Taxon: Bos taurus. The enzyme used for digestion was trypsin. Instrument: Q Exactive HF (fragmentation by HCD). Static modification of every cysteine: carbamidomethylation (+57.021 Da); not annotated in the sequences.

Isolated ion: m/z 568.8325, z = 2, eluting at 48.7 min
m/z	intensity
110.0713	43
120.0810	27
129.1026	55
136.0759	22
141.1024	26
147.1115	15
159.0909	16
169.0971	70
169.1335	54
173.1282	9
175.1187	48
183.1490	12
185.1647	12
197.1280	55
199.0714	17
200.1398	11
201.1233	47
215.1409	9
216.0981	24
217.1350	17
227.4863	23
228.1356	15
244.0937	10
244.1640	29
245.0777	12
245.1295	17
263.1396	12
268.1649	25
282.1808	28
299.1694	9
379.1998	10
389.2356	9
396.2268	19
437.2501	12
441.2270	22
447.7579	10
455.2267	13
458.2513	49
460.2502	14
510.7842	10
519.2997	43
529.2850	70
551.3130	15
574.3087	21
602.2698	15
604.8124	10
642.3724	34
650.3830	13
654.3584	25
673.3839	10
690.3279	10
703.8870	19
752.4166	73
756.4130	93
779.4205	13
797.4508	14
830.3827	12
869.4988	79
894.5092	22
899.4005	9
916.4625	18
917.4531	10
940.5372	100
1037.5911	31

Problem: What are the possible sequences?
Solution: {"VPALNLAPWR": 0.99}

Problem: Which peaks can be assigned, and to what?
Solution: 141.1024 [int. PA-CO] | 159.0909 [imm W] | 169.0971 [int. PA] | 169.1335 [a2] | 175.1187 [y1] | 197.1280 [b2] | 200.1398 [int. LN-CO] | 228.1356 [int. LN] | 268.1649 [b3] | 282.1808 [int. PAL] | 299.1694 [int. ALN] | 396.2268 [int. PALN] | 441.2270 [y3-NH3] | 458.2513 [y3] | 510.7842 [y9-NH3^2+] | 519.2997 [y9^2+] | 529.2850 [y4] | 642.3724 [y5] | 756.4130 [y6] | 869.4988 [y7] | 940.5372 [y8] | 1037.5911 [y9]

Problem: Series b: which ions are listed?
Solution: b2 and b3.

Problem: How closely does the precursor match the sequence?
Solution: The theoretical m/z is 568.8324, which gives an error of +0.2 ppm.

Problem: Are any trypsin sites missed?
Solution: Missed cleavages: none.